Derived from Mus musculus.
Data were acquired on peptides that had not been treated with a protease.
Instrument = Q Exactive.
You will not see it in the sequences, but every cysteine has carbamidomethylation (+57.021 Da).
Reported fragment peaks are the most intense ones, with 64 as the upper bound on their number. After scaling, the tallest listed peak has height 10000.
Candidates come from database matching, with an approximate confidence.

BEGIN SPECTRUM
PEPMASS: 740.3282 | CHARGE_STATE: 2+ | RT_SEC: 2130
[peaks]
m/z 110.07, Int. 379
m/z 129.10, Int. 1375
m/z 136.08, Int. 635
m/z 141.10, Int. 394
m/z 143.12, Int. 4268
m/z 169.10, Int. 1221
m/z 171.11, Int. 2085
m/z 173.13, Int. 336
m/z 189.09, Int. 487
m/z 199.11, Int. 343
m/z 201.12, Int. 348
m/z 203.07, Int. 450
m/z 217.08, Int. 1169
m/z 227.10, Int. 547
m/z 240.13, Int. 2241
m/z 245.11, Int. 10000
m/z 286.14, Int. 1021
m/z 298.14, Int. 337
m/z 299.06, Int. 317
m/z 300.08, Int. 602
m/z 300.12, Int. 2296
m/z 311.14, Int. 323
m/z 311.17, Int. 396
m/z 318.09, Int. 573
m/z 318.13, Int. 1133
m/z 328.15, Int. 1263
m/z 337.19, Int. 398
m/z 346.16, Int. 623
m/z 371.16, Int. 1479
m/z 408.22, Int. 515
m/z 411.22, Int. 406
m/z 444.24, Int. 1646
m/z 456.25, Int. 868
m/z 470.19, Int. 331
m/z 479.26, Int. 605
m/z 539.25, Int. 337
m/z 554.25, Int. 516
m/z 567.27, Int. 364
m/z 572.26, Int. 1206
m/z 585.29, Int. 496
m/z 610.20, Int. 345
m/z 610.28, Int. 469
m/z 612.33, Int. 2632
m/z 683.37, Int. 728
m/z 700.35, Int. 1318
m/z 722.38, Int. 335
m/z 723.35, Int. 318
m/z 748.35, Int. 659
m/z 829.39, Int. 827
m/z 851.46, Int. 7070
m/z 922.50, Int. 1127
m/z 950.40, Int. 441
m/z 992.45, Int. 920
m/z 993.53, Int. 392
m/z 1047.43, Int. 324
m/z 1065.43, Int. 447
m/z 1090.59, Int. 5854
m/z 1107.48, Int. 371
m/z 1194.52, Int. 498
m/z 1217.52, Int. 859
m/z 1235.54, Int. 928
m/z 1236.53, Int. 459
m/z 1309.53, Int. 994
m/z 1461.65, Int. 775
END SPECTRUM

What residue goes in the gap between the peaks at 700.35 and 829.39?
The gap is 129.04, which matches glutamate (E), residue mass 129.04.

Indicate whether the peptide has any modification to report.
No, none to report.

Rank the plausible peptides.
GIDSDYEKPETPE
Estimated confidence: 0.99
Other possibilities: none in contention

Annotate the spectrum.
y2+ (245.11) | a2+ (143.12) | b2+ (171.11) | y6+ (700.35) | y3-H2O+ (328.15) | y5+ (572.26) | b3+ (286.14) | y11+ (1309.53) | b11+ (1235.54) | y8+ (992.45) | internal-KPET (456.25) | b11-H2O+ (1217.52) | y7+ (829.39) | Y immonium (136.08) | y3+ (346.16) | internal-DSD-H2O (300.08) | internal-DSD (318.09) | y2-H2O+ (227.10) | y9++ (554.25) | y10+ (1194.52) | y9+ (1107.48) | b5-H2O+ (470.19)
Likely also present: SETAPAAPAAPAPAEK, 2+, precursor 739.88. Ions: b2+ (217.08) | b3+ (318.13) | y4+ (444.24) | y6+ (612.33) | y7+ (683.37) | y9+ (851.46) | y10+ (922.50) | y11+ (993.53) | y12+ (1090.59)